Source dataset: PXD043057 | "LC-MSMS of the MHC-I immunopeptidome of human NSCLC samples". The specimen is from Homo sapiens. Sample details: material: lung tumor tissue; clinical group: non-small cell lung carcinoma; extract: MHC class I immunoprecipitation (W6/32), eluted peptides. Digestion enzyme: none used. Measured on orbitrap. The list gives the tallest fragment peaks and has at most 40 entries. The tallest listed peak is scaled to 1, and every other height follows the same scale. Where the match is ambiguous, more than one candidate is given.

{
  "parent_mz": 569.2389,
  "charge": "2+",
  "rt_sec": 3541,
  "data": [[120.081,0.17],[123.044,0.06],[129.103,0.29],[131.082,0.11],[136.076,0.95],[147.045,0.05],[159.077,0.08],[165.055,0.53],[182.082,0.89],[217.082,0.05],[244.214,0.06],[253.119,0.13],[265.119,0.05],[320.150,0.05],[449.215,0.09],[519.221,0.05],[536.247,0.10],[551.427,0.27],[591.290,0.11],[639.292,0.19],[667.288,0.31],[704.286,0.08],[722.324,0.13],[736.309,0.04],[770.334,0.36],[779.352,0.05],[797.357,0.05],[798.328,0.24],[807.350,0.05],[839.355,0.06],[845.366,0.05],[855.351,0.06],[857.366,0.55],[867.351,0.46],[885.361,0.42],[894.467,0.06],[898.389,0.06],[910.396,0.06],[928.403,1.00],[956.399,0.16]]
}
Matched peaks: 182.082: y_1 | 253.119: y_2 | 845.366: y_7 | 449.215: b_3 | 536.247: b_4 | 667.288: b_5 | 798.328: b_6 | 885.361: b_7 | 956.399: b_8 | 519.221: b_4-NH3 | 867.351: b_7-H2O | 265.119: a_2 | 639.292: a_5 | 770.334: a_6 | 857.366: a_7 | 928.403: a_8 | 131.082: int. SA-CO | 159.077: int. SA | 136.076: Imm-Y
ID: YERSMMSAY (prob. 0.99)
Modified residues: none; Calculated mass: 1136.4631 Da; Precursor error: +0.2 ppm; Bond coverage: 7 of 8; Species: Homo sapiens; Observed mass: 1136.463 Da